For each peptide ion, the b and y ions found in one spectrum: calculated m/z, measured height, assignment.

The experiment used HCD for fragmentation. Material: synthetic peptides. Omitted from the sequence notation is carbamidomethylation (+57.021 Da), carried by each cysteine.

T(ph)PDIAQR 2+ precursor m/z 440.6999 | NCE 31
175.119	15	y1
303.178	9	y2
350.193	45	y6^2
374.215	45	y3
487.299	100	y4
602.326	60	y5
699.378	67	y6

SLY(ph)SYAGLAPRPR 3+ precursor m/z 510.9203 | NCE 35
175.119	11	y1
201.123	26	b2
263.166	6	y4^2
272.172	21	y2
298.685	12	y5^2
355.227	7	y6^2
383.738	50	y7^2
419.256	56	y8^2
428.273	2	y3
444.153	11	b3
500.788	48	y9^2
525.326	36	y4
544.304	100	y10^2
596.363	26	y5
665.819	64	y11^2
709.447	3	y6
722.361	2	y12^2
766.468	15	y7
837.505	12	y8

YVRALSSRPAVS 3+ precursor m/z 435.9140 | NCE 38
106.050	100	y1
205.118	5	y2
210.124	3	b3^2
245.642	2	b4^2
263.139	9	b2
373.208	3	y4
419.240	20	b3
467.267	65	b8^2
490.277	11	b4
515.793	38	b9^2
522.301	12	y10^2
529.309	9	y5
551.312	99	b10^2
571.836	17	y11^2
600.846	3	b11^2
603.361	9	b5
616.341	8	y6
690.393	5	b6
703.373	13	y7
777.425	5	b7
887.495	2	y9
933.526	1	b8
1030.579	2	b9
1101.616	4	b10

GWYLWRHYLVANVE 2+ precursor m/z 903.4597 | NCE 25
244.108	7	b2
247.129	14	y2
361.172	8	y3
407.171	13	b3
432.209	13	y4
520.255	5	b4
531.277	7	y5
581.783	14	b8^2
638.325	41	b9^2
644.361	4	y6
687.859	51	b10^2
700.378	4	y11^2
723.378	37	b11^2
780.399	100	b12^2
781.909	5	y12^2
807.425	6	y7
829.933	64	b13^2
862.436	10	b6
944.484	4	y8
999.495	10	b7
1162.558	7	b8
1275.642	13	b9
1286.664	5	y10
1374.711	13	b10
1399.748	4	y11
1445.748	6	b11

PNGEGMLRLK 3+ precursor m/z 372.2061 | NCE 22
147.113	7	y1
212.103	13	b2
260.197	2	y2
265.195	5	y4^2
269.124	2	b3
330.715	3	y5^2
359.226	15	y6^2
398.167	5	b4
416.298	9	y3
423.747	3	y7^2
428.211	10	b8^2
452.258	53	y8^2
455.188	8	b5
484.753	7	b9^2
509.279	100	y9^2
529.382	23	y4
586.229	3	b6
660.423	3	y5
717.444	16	y6
846.487	2	y7
903.508	1	y8

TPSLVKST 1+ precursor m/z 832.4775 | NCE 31
199.108	20	b2
286.140	32	b3
335.193	61	y3
399.224	100	b4
434.261	20	y4
498.292	88	b5
547.345	7	y5
626.387	34	b6
634.377	10	y6
713.419	33	b7
731.430	17	y7